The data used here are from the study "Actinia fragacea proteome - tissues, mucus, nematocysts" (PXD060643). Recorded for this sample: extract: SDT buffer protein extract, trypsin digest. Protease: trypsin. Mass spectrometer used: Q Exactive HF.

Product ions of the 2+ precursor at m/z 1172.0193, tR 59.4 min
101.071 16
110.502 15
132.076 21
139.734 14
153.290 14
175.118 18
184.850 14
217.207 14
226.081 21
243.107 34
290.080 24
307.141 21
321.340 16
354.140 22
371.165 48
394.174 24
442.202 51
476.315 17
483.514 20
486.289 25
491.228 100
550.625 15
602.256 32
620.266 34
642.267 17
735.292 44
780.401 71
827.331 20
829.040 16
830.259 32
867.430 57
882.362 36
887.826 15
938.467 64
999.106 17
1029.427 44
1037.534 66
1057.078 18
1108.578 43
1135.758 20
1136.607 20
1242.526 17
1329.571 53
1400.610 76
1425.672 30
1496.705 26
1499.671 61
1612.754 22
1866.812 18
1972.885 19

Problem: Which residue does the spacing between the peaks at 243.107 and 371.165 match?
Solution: The two peaks differ by 128.058; this matches glutamine (Q), residue mass 128.059.

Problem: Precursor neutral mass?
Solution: 2342.024 Da, found by subtracting 1.00728 from the m/z and multiplying the difference by 2.

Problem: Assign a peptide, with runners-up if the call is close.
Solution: NQQAC[Carbamidomethyl]EIVASNVFFDEPSC[Carbamidomethyl]K (firm, 99%)

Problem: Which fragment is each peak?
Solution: 307.141 = y(2); 394.174 = y(3); 491.228 = y(4); 620.266 = y(5); 735.292 = y(6); 882.362 = y(7); 1029.427 = y(8); 1242.526 = y(10); 1329.571 = y(11); 1400.610 = y(12); 1499.671 = y(13); 1612.754 = y(14); 1972.885 = y(17); 243.107 = b(2); 371.165 = b(3); 442.202 = b(4); 602.256 = y(5)-H2O; 226.081 = b(2)-NH3; 354.140 = b(3)-NH3; 827.331 = b(7)-NH3; 290.080 = int C[Carbamidomethyl]E; 101.071 = imm Q

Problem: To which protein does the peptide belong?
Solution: Cell wall protein IFF6-like (LOC116299667, A0A6P8IAK3, Actinia tenebrosa), residues 1187 to 1206.